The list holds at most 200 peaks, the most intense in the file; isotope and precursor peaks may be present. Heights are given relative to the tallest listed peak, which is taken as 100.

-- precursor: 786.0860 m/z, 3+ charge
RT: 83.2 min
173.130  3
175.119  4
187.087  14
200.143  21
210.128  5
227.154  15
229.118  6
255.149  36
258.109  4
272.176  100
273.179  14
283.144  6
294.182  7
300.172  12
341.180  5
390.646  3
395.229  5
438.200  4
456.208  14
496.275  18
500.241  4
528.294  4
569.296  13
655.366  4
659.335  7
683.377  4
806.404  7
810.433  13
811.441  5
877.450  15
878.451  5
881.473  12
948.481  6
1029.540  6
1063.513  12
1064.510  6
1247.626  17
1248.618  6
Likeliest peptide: WIPDKDILQALDAAFYTTFK
Conf.: 99%
Lower-ranked matches: -
Formula: C113H166N24O31; Explained intensity: 61%; Source protein: RNA-binding protein Ro60 (RO60, O08848); Protein positions: 343-362; Measured neutral mass: 2355.236 Da; Residues the ladder does not order: W1-I2, P3-Q9, A10-L11, F19-K20
Annotated peaks:
* 272.176 = a2
* 496.275 = y4
* 1247.626 = y11
* 877.450 = y7
* 456.208 = internal-PDKD
* 273.179 = a2 13C
* 569.296 = internal-PDKDI
* 300.172 = b2
* 1063.513 = y9
* 294.182 = y2
* 659.335 = y5
* 806.404 = y6
* 229.118 = internal-DI
* 948.481 = y8
* 1064.510 = y9 13C
* 878.451 = y7 13C
* 341.180 = internal-PDK
* 395.229 = y3
* 258.109 = internal-DAA

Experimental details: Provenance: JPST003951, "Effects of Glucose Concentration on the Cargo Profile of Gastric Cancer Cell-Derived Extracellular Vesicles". Origin (species): Mus musculus. The sample: strain: GAN-KP gastric cancer cells; material: extracellular vesicles from conditioned medium. The protein sample was treated with trypsin for digestion. Measured on Q Exactive.